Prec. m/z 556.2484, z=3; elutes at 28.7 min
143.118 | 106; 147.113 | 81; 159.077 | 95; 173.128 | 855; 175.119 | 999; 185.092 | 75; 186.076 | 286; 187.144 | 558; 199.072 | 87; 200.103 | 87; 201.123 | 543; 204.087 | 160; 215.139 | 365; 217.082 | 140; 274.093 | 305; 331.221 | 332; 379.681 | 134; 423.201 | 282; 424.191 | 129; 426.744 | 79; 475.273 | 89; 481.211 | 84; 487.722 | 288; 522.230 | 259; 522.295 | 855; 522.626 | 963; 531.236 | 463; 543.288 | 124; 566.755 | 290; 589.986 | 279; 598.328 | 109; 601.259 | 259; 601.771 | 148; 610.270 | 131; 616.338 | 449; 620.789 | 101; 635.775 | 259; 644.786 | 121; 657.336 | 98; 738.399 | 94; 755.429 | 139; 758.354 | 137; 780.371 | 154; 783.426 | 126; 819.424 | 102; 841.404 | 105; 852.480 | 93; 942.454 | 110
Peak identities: {"b6": 758.354, "b6^2+": 379.681, "b7^2+ +S": 423.201, "b8^2+ +E": 487.722, "b9^2+ +S": 531.236, "b10^2+ +A": 566.755, "b11^2+ +S": 610.270, "b9-H2O^2+": 522.230, "b11-H2O^2+": 601.259, "b12-H2O^2+": 644.786}
First choice: FRTSHESESASSEVN
Reliability: 90%
Mods: none
Precursor mass error: +0.2 ppm
Intensity explained: 19%
From protein: Secreted phosphoprotein 1 (SPP1, F7AYC1)
Species: Equus caballus

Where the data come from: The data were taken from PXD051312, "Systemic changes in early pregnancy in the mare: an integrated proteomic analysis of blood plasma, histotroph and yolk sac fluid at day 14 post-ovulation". The sample comes from Equus caballus. The digesting enzyme was trypsin. Dissociation method: HCD.